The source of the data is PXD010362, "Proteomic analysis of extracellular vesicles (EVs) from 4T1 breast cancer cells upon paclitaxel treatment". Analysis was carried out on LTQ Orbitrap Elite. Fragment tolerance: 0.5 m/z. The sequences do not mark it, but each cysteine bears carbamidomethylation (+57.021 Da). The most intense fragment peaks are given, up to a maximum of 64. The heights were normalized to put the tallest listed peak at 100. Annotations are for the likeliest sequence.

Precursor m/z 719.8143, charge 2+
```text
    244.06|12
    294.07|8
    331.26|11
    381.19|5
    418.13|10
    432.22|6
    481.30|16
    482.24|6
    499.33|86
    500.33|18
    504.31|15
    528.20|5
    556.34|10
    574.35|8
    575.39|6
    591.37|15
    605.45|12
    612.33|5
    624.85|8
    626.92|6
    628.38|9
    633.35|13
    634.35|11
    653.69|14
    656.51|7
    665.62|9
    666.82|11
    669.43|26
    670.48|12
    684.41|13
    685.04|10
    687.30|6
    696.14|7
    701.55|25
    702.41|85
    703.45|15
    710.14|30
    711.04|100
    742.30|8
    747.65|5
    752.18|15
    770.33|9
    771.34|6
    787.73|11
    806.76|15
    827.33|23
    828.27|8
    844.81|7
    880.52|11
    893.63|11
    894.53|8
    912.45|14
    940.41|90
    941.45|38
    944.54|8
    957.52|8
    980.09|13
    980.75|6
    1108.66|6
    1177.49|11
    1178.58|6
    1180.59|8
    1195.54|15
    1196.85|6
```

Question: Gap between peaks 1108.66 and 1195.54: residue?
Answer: The spacing of 86.88 matches serine (S), whose residue mass is 87.03.

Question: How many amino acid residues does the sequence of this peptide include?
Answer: The peptide has 13 residues.

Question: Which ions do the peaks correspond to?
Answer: 331.26: y3 +SPK | 499.33: y5 +PA | 612.33: y6 +I | 669.43: y7 +G | 893.63: y9 +SH | 591.37: y11++ +CQ | 418.13: b3 +[-17.0265]-CNC | 633.35: b5 +QS | 770.33: b6 +H | 827.33: b7 +G | 940.41: b8 +I | 1108.66: b10 +PA | 1195.54: b11 +S | 481.30: y5-H2O | 528.20: b4-H2O | 1177.49: b11-H2O | 742.30: a6 | 912.45: a8 | 711.04: prec-H2O++ | 500.33: y5 13C | 670.48: y7 13C | 828.27: b7 13C | 941.45: b8 13C

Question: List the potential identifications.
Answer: [-17.0265]-CNCQSHGIPASPK, very strong, 99%

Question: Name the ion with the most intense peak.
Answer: m/z 711.04 is assigned as prec-H2O++, that is, the whole peptide after loss of water.

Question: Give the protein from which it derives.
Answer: Integrin beta-1 (Itgb1, P09055), residues 464 to 476.